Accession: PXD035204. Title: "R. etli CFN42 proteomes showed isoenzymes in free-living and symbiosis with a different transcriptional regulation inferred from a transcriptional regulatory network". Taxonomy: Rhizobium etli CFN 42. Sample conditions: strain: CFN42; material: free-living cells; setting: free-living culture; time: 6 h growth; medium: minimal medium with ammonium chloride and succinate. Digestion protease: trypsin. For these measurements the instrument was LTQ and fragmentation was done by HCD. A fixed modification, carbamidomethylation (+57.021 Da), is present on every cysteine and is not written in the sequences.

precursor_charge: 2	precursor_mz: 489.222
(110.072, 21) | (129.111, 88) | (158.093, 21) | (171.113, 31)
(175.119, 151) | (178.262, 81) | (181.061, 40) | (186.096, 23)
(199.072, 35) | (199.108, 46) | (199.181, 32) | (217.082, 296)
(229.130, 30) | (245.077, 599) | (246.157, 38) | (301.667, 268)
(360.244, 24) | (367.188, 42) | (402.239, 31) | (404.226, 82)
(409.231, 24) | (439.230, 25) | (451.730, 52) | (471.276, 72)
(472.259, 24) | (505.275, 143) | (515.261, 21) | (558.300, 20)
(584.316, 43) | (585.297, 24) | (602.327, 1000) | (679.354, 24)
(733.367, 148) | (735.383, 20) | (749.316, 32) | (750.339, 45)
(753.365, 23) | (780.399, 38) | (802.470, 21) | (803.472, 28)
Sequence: DEMPTGATR [98%]
PTMs: none
Molecular formula: C38H64N12O16S
Bond coverage: 5 of 8
Protein match: Probable oxidoreductase protein (RHE_PE00404, Q2K142)
Precursor neutral mass: 976.429 Da
Order not shown by the fragments: D1-E2, G6-T8
Fragment matches:
175.119,y1 +R
404.226,y4 +GAT
505.275,y5 +T
602.327,y6 +P
301.667,y6++
733.367,y7 +M
367.188,y7++
245.077,b2 +DE
158.093,y1-NH3
584.316,y6-H2O
585.297,y6-NH3
217.082,a2
171.113,int. PT-CO
199.108,int. PT